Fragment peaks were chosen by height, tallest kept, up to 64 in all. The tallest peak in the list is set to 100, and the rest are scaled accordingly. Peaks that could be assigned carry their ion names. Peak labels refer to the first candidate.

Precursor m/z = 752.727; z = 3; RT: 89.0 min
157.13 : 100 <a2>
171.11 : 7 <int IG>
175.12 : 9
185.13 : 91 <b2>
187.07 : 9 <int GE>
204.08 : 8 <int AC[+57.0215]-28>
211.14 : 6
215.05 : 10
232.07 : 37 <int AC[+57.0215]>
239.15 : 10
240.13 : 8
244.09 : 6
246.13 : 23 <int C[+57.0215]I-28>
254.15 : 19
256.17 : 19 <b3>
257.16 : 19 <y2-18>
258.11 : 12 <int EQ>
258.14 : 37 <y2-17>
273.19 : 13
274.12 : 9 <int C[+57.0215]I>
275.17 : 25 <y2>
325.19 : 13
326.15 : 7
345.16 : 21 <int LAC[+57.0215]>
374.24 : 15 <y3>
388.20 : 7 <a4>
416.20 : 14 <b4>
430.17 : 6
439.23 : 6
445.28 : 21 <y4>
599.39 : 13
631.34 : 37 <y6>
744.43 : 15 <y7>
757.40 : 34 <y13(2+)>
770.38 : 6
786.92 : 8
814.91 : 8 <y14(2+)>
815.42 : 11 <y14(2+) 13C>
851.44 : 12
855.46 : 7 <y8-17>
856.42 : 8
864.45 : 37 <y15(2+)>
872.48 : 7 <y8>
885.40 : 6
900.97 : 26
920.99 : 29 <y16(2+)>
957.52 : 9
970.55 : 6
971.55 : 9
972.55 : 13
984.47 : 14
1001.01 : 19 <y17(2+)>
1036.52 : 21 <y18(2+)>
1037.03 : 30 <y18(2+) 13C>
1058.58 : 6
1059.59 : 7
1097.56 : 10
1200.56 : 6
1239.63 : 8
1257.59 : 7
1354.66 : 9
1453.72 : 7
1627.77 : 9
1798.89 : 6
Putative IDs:
* ALAC[+57.0215]IVDIRDEQQIGEAVQK (0.99)
Calculated monoisotopic mass: 2255.1580 Da
Bonds covered: 12 of 19
Residues the ladder does not order: A1-L2, I8-Q12, G15-E16, Q19-K20

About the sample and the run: The analysed material came from Dicentrarchus labrax. Enzymatic digestion was performed using trypsin. Tandem mass spectra were obtained on Q Exactive.